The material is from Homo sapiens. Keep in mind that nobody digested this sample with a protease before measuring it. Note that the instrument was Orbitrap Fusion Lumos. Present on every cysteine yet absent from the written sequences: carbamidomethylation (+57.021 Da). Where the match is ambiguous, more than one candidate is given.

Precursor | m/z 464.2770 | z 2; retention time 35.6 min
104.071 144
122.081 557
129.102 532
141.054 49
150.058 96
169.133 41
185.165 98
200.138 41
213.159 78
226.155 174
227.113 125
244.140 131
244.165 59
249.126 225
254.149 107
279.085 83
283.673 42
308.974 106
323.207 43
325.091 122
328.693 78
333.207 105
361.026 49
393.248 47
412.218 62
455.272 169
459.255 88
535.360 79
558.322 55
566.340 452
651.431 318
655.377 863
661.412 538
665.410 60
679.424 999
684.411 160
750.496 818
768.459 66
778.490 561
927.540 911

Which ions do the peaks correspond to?
150.058 y1 +M, 249.126 y2 +V, 684.411 y6, 244.140 b2 +SR, 566.340 b5 +PPK, 283.673 b5++, 679.424 b6 +L, 778.490 b7 +V, 227.113 b2-NH3, 661.412 b6-H2O, 651.431 a6, 750.496 a7, 455.272 precursor-H2O++, 927.540 precursor, 323.207 int(PPK), 535.360 int(PPKLV)

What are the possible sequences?
SRPPKLVM
Certainty: highly likely